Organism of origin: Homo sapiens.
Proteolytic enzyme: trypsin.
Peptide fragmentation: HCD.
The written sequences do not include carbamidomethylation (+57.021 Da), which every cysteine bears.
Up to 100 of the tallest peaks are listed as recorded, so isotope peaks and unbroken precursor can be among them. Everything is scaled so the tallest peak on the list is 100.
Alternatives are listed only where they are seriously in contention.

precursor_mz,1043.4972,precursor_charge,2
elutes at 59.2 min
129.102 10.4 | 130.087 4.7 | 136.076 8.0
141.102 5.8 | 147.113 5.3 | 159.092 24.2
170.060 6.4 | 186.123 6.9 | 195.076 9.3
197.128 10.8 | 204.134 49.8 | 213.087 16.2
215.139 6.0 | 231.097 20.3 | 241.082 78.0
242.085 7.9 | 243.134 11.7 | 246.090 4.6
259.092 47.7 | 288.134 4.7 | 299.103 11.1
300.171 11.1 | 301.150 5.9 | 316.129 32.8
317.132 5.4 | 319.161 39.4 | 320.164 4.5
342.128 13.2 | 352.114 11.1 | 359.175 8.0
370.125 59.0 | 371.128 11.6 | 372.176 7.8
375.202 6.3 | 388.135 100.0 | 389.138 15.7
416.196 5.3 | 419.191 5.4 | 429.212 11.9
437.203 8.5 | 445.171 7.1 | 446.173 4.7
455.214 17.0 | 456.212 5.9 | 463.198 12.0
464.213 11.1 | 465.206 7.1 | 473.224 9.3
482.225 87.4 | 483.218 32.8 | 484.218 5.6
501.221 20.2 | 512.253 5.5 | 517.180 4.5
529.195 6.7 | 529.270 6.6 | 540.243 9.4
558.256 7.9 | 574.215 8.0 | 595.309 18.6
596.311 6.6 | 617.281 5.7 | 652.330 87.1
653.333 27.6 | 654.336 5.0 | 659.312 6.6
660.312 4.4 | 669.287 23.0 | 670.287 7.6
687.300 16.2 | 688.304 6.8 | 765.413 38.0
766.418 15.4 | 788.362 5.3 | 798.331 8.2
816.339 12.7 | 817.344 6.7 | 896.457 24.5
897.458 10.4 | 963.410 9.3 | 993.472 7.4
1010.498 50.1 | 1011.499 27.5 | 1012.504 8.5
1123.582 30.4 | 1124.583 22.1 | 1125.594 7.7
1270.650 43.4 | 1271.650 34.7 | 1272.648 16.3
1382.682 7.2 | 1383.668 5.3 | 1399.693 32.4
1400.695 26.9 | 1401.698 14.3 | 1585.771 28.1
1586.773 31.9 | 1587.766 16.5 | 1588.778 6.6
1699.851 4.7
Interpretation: EEEIWEFLNMLGIYDGK [0.99]
Mods: none | Chemical formula: C96H140N20O30S | Theoretical neutral mass: 2084.9765 Da | Share of listed intensity explained: 85% | Source protein: Melanoma-associated antigen B4 (MAGEB4, O15481) | Position in protein: 217-233 | Protein's organism: Homo sapiens | Observed mass: 2084.980 Da
Ion assignments: 388.135 b3, 482.225 y4, 652.330 y6, 241.082 b2-H2O, 370.125 b3-H2O, 1010.498 y9, 204.134 y2, 259.092 b2, 1270.650 y11, 319.161 y3, 765.413 y7, 1271.650 y11 iso1, 316.129 int. WE, 1399.693 y12, 1586.773 y13 iso1, 1123.582 y10, 1585.771 y13, 653.333 y6 iso1, 1011.499 y9 iso1, 1400.695 y12 iso1, 896.457 y8, 159.092 W immonium, 669.287 b5-H2O, 1124.583 y10 iso1, 231.097 a2, 501.221 b4, 595.309 y5, 1587.766 y13 iso2, 1272.648 y11 iso2, 687.300 b5, 389.138 b3 iso1, 766.418 y7 iso1, 1401.698 y12 iso2, 816.339 b6, 463.198 int. WEF, 429.212 int. EIW, 243.134 int. EI, 371.128 b3-H2O iso1, 464.213 y4-H2O, 300.171 int. IW, 129.102 y1-H2O, 897.458 y8 iso1, 963.410 b7, 473.224 a4, 1012.504 y9 iso2, 798.331 b6-H2O, 136.076 Y immonium, 359.175 int. LNM, 242.085 b2-H2O iso1, 558.256 int. EEIW, 372.176 int. EEI, 1125.594 y10 iso2, 670.287 b5-H2O iso1, 993.472 y9-NH3, 186.123 y2-H2O, 688.304 b5 iso1, 817.344 b6 iso1, 596.311 y5 iso1, 1588.778 y13 iso3, 375.202 int. FLN, 215.139 int. EI-CO, 301.150 y3-H2O, 317.132 int. WE iso1, 147.113 y1, 416.196 int. NMLG, 654.336 y6 iso2, 288.134 int. WE-CO, 130.087 y1-NH3, 246.090 int. NM, 320.164 y3 iso1